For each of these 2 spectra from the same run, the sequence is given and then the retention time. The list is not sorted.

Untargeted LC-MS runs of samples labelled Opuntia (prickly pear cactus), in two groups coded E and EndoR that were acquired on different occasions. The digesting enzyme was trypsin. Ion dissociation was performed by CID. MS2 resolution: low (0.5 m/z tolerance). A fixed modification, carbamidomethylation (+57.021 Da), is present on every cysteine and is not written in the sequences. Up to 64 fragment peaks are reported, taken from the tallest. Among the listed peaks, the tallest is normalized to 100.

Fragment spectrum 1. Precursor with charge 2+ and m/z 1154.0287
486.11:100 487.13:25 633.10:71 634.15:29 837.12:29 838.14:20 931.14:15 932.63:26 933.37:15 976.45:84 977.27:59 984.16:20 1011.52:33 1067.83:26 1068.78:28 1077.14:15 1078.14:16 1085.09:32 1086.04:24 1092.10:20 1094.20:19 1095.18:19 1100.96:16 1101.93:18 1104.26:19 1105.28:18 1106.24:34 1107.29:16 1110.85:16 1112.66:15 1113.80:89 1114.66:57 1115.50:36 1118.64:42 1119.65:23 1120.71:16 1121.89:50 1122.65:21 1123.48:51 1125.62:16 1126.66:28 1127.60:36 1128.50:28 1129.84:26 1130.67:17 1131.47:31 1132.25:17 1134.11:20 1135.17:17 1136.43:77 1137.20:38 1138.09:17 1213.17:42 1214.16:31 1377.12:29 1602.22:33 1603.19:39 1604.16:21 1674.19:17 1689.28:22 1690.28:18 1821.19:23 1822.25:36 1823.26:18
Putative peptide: ATIANM[+15.9949]SPEYGATM[+15.9949]GFFPVDR
Confidence: very strong
Fragment assignments:
* 486.11 = y4
* 633.10 = y5
* 1213.17 = y11
* 1118.64 = y20(2+)
* 1011.52 = y18(2+)
* 1085.09 = y9
* 1214.16 = y11 isotope
* 634.15 = y5 isotope
* 837.12 = y7
* 1067.83 = y19(2+)
* 487.13 = y4 isotope
* 1086.04 = y9 isotope
* 984.16 = y8
* 1094.20 = b10
* 1077.14 = b10-NH3
* 931.14 = b9
Eluted at 60.7 min

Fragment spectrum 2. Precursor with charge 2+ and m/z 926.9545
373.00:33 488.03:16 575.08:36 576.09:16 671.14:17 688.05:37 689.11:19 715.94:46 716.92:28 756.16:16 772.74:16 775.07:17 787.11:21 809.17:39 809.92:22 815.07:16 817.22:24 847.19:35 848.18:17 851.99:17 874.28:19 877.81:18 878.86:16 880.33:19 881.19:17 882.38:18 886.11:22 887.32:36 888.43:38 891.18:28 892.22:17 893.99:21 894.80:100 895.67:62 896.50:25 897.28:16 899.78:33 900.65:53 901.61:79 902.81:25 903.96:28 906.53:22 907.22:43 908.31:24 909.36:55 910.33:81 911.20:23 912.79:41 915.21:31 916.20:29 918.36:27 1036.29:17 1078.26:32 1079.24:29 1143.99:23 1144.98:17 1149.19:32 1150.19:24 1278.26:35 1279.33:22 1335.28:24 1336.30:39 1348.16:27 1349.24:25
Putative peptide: FQELGEAYQVLSDPEK
Confidence: very strong
Fragment assignments:
* 688.05 = y6
* 575.08 = y5 or b5
* 1278.26 = y11
* 373.00 = y3
* 1078.26 = y9
* 1149.19 = y10
* 915.21 = y8
* 1335.28 = y12
* 1150.19 = y10 isotope
* 1279.33 = y11 isotope
* 787.11 = y7
* 689.11 = y6 isotope
* 671.14 = y6-NH3
* 775.07 = b7
* 488.03 = y4
Eluted at 62.1 min